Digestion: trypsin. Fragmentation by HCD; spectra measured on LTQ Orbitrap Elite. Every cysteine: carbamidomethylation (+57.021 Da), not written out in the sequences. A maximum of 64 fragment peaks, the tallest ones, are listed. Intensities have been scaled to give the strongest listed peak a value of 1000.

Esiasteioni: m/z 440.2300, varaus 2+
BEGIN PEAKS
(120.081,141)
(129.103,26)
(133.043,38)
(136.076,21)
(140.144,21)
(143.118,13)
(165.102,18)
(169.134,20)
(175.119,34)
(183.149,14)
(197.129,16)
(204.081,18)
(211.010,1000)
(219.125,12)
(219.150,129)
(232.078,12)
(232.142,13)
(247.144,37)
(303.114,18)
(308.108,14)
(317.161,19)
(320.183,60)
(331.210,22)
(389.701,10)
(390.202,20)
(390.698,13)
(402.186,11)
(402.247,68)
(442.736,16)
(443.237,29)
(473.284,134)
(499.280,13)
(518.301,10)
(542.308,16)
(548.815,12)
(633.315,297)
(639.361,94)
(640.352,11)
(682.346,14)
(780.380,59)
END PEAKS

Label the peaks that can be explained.
y6	633.315
immonium F	120.081
y5	473.284
a2	219.150
y4	402.247
y7	780.380
immonium C(cam)	133.043
b2	247.144
y1	175.119
y3	331.210
y6 2+	317.161
CAA internal	303.114
y7 2+	390.698
y2	232.142

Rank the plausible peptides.
VFCAAVGR (0.99)

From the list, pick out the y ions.
y1, y2, y3, y4, y5, y6 and y7.